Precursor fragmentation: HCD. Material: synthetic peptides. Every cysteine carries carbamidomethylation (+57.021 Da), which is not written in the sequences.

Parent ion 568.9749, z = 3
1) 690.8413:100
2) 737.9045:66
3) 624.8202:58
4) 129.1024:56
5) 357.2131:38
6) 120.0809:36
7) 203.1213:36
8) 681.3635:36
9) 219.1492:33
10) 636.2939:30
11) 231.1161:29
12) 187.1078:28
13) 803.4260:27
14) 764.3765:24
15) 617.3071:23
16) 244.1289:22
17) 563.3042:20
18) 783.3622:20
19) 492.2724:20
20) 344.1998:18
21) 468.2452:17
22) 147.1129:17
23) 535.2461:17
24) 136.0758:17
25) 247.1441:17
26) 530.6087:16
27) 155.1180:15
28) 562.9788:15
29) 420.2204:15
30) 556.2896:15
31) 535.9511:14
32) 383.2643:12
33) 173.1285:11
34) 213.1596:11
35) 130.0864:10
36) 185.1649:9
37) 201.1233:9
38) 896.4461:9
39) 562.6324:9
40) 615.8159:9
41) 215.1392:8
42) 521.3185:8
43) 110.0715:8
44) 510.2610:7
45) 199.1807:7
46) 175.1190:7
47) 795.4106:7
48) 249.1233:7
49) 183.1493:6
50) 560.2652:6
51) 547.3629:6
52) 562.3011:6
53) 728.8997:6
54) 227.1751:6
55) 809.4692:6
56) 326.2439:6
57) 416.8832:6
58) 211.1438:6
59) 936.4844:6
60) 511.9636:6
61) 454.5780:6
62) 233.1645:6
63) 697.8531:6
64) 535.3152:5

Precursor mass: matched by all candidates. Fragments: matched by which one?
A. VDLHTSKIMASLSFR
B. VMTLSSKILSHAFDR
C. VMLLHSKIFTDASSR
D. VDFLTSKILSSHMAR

Option C, VMLLHSKIFTDASSR. b and y ions matched in the spectrum: 2 for A, 4 for B, 14 for C and 2 for D.

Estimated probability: 0.99
Fragment annotation: Imm-H = 110.0715, Imm-F = 120.0809, y1 = 175.1190, internal LL-CO = 199.1807, a2 = 203.1213, internal LL = 227.1751, b2 = 231.1161, internal FT = 249.1233, b3 = 344.1998, y4 = 420.2204, y12+++ = 454.5780, y13+++ = 492.2724, y5 = 535.2461, b9++ = 535.3152, y14+++ = 535.9511, y10++ = 556.2896, precursor-NH3+++ = 563.3042, y11-H2O++ = 615.8159, y11++ = 624.8202, y6 = 636.2939, y13-H2O++ = 728.8997, y13++ = 737.9045, y7 = 783.3622, y14++ = 803.4260, b7 = 809.4692, y8 = 896.4461